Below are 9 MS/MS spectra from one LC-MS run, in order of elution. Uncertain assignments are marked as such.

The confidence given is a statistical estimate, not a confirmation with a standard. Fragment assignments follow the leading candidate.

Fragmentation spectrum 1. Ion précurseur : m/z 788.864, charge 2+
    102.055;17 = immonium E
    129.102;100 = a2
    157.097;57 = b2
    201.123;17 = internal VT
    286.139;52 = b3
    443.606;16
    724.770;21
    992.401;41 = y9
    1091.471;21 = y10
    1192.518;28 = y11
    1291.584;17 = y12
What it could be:
1) GVEVTVGHEQEEGGK with a sodium ion in place of a proton (+21.982 Da); the site is not settled	tentative, 40%

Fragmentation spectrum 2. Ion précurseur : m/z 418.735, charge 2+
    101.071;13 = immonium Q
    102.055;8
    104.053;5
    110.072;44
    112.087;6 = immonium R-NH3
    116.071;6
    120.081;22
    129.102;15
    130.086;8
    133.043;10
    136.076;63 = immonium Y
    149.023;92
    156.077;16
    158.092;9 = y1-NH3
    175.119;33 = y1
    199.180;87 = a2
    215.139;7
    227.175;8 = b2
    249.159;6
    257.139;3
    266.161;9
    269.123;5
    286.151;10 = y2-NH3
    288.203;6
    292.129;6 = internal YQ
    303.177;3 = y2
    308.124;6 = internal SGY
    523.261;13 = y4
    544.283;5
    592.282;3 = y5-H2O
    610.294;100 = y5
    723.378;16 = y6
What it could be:
1) LISGYQR	confident, 99%
Share of listed intensity explained: 58% | Bond coverage: 5 of 6 | Protein's organism: Mus musculus

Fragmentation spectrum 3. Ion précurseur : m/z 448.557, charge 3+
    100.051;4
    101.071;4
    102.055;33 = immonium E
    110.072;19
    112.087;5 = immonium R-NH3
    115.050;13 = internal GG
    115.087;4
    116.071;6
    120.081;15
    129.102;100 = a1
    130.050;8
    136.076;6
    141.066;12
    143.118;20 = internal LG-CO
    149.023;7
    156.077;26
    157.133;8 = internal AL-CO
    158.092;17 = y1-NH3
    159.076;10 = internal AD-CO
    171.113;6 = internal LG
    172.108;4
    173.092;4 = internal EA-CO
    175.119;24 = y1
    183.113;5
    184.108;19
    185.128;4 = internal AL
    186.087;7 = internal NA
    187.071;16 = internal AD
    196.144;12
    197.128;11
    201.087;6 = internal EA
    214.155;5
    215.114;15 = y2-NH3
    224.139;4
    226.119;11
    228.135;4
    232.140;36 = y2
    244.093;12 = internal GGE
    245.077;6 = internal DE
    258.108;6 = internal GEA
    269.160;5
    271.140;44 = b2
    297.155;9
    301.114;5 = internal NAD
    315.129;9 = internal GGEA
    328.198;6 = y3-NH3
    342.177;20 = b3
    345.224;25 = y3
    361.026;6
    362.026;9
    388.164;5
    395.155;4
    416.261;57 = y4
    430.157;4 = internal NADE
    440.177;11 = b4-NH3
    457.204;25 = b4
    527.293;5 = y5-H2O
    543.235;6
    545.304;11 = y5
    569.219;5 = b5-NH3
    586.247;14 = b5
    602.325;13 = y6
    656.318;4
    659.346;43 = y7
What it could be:
1) (cam)-VNADEVGGEALGR	leaning, 75%

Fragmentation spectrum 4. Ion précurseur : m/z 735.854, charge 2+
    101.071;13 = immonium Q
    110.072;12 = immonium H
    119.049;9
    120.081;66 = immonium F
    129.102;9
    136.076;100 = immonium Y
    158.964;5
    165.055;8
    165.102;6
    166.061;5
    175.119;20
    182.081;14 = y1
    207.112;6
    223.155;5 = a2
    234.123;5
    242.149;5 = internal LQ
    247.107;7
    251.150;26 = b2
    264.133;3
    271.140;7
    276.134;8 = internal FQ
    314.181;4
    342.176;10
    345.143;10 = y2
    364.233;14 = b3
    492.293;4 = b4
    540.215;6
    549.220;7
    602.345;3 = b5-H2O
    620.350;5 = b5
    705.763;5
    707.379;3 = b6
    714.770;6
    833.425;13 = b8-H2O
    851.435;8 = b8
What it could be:
1) LHLQQSGSFQYY	confident, 99%
Share of listed intensity explained: 71% | Bond coverage: 8 of 11 | Protein's organism: Mus musculus

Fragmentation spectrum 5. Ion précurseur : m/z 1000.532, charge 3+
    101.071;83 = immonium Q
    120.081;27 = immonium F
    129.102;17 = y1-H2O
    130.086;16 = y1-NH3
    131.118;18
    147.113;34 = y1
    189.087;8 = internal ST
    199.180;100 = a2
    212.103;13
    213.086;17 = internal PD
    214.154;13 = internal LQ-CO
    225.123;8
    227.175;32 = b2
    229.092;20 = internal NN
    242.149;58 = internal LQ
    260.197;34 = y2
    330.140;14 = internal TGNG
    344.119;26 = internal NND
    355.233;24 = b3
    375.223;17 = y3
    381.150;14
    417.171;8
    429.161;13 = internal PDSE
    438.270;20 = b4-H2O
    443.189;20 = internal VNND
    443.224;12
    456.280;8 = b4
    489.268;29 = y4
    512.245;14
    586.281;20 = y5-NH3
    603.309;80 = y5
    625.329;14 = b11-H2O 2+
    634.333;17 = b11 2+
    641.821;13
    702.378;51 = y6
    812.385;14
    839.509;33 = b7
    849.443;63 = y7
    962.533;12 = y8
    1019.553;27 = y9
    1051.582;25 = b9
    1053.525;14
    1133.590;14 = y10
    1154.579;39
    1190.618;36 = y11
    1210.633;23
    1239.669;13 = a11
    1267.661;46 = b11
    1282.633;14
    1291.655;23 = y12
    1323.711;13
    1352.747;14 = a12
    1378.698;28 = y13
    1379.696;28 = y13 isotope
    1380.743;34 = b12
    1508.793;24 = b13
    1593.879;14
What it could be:
1) LLQTLNRPDSELQLSTGNGLFVNNDLK	confident, 99%
Share of listed intensity explained: 84% | Bond coverage: 21 of 26

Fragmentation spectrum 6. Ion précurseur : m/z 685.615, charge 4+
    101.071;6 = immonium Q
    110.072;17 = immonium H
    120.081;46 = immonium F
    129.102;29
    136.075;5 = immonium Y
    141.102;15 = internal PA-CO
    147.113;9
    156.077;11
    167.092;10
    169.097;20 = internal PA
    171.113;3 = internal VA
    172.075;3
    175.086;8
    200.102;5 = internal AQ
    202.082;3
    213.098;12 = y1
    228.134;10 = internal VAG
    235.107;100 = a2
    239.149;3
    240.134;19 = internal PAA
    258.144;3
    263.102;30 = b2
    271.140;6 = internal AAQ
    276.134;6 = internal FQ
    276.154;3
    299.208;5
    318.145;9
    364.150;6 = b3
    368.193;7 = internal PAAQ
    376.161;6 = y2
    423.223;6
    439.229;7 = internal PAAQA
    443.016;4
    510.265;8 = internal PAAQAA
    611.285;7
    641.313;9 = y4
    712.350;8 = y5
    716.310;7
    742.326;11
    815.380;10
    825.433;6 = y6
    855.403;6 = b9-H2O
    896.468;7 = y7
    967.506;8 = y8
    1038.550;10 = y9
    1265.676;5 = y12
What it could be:
1) DFTPAAQAAFQKVVAGVAAALAHKYH(cam)	tentative, 40%

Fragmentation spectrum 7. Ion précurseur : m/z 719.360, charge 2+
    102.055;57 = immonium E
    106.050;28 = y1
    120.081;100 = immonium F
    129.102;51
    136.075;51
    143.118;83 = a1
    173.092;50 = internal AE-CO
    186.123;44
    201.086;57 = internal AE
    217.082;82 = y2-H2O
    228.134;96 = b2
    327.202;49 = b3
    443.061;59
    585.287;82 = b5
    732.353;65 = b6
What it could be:
1) (cam)-IGVEEFSTLVAES	tentative, 40%

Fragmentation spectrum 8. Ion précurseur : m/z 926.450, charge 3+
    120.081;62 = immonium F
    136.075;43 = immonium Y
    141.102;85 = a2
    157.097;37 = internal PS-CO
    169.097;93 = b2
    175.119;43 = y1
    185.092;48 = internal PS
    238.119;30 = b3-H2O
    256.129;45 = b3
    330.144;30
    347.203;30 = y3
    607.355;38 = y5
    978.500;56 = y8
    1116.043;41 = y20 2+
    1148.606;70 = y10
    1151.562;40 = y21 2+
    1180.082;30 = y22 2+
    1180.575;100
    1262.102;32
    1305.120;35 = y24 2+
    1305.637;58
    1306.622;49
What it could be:
1) APSYGAGELLDFSLADAVNQEFLATR, carrying a sodium ion in place of a proton (+21.982 Da) at an undetermined site	tentative, 40%

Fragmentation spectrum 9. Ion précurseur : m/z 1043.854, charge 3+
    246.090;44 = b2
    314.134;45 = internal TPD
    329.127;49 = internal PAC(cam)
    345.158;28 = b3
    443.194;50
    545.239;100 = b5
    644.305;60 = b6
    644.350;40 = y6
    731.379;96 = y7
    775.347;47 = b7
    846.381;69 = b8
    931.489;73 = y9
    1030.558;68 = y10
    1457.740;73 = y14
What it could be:
1) (cam)-MGVEAVMALLEGTPDTPAC(cam)VVSLSGNQAVR	tentative, 40%

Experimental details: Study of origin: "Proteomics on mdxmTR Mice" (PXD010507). Sampled organism(s): Mus musculus. Label-free proteomics of skeletal muscle from mdxmTR mice, a Duchenne muscular dystrophy model lacking dystrophin and the telomerase RNA component. Digestion protease: trypsin. Recorded on Q Exactive.